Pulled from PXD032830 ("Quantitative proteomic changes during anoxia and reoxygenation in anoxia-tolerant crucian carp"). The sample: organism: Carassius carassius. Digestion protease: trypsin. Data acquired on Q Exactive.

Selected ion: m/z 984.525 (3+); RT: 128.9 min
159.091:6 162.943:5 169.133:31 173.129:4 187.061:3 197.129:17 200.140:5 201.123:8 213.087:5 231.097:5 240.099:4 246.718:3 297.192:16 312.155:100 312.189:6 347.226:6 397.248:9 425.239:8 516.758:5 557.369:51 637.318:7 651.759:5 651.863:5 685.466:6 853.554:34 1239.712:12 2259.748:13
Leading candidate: PVDITEWTGSLALTEVEEQPAKPLTVK - fairly confident
Modified residues: none | Calculated mass: 2950.5539 Da | Share of listed intensity explained: 87% | Precursor neutral mass: 2950.553 Da
Labelled peaks:
159.091 6 immonium W
162.943 5 ?
169.133 31 a2
173.129 4 int. SL-CO
187.061 3 ?
197.129 17 b2
200.140 5 int. AK
201.123 8 int. SL
213.087 5 int. TE-H2O
231.097 5 int. TE
240.099 4 ?
246.718 3 ?
297.192 16 int. PAK
312.155 100 b3
312.189 6 ?
347.226 6 y3
397.248 9 a4
425.239 8 b4
516.758 5 ?
557.369 51 y5
637.318 7 b6-H2O
651.759 5 ?
651.863 5 ?
685.466 6 y6
853.554 34 y8
1239.712 12 y11
2259.748 13 ?